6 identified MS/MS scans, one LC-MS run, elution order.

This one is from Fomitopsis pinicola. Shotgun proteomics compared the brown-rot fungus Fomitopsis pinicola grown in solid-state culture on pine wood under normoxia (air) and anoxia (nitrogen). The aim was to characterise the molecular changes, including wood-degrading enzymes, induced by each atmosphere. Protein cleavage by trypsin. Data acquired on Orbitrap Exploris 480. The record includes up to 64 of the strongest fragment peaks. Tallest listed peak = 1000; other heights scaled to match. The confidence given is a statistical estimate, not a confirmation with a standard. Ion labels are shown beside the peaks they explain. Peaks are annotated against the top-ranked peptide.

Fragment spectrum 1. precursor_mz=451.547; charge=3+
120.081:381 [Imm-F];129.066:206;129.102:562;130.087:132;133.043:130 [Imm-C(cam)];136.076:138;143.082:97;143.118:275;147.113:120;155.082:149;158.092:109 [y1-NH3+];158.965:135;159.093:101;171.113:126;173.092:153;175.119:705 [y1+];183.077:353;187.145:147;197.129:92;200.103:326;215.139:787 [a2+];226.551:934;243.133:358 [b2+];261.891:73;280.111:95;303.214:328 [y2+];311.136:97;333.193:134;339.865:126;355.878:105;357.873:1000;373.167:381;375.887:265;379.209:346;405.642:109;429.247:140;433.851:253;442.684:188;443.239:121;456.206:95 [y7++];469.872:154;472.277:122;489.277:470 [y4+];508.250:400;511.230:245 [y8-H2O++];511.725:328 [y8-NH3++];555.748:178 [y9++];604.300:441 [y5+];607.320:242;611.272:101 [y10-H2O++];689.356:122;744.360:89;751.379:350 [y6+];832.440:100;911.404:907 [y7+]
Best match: LEAQC[+57.0215]FDGEKR
Probability: 0.99
Alternative assignments: n/a
Modifications: carbamidomethylation on C5 | Residues whose order the peaks leave open: L1-E2, A3-Q4, G8-E9

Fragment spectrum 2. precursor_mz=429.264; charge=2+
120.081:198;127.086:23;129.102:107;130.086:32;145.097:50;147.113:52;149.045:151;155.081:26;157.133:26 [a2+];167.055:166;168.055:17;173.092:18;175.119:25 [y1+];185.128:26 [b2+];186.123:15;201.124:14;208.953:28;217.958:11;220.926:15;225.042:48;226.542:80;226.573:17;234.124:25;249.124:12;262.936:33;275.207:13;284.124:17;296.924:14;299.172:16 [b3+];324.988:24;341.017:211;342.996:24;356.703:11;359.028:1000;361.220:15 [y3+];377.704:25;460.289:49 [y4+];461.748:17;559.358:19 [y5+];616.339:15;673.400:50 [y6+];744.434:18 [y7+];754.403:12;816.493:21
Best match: LANVVVSR
Probability: 0.90
Alternative assignments: n/a
Modifications: none | Residues whose order the peaks leave open: V6-S7

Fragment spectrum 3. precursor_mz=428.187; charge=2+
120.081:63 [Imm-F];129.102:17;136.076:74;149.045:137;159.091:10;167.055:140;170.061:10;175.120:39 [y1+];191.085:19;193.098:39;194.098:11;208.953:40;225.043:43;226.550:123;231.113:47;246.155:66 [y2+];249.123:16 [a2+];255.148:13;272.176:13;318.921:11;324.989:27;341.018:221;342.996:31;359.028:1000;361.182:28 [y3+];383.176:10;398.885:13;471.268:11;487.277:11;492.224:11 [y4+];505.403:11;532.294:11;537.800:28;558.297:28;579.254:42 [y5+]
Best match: EFSMDAR
Probability: 0.90
Alternative assignments: n/a
Modifications: none | Residues whose order the peaks leave open: E1-F2

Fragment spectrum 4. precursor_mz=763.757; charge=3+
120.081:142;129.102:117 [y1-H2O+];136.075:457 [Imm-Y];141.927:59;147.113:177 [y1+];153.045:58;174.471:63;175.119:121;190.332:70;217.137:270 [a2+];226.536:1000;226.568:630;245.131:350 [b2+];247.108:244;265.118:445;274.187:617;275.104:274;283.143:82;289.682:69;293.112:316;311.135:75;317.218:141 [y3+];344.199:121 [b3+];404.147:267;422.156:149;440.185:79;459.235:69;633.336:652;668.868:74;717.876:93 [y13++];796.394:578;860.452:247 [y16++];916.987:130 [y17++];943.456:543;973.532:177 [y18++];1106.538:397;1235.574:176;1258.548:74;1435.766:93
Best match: MLVLLGEVGGVEEYRVIDAVK
Probability: 0.90
Alternative assignments: n/a
Modifications: none | Residues whose order the peaks leave open: M1-L2, G6-V8, G9-D18, A19-V20
Probable second peptide in the scan: EYEYFYPFDVR, charge 2, m/z 764.34; its peaks: y1+ 175.119, y2+ 274.187, b2+ 293.112, b3+ 422.156, y5+ 633.336, y6+ 796.394, y9+ 1235.574

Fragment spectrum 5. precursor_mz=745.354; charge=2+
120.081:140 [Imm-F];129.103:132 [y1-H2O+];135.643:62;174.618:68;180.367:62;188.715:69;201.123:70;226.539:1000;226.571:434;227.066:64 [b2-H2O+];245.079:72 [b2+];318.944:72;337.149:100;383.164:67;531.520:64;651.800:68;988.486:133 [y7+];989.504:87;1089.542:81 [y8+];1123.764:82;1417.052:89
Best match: EDGVTPYFTFWK
Probability: 0.90
Alternative assignments: n/a
Modifications: none | Residues whose order the peaks leave open: E1-D2, G3-V4, P6-K12

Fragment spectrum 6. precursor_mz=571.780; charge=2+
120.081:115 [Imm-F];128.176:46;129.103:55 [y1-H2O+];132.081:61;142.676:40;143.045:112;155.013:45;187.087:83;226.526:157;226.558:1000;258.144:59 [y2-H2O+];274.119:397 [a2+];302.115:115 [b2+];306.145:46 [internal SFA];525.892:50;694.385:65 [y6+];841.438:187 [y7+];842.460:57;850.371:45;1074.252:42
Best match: DWFSFALEK
Probability: 0.90
Alternative assignments: n/a
Modifications: none | Residues whose order the peaks leave open: D1-W2, S4-K9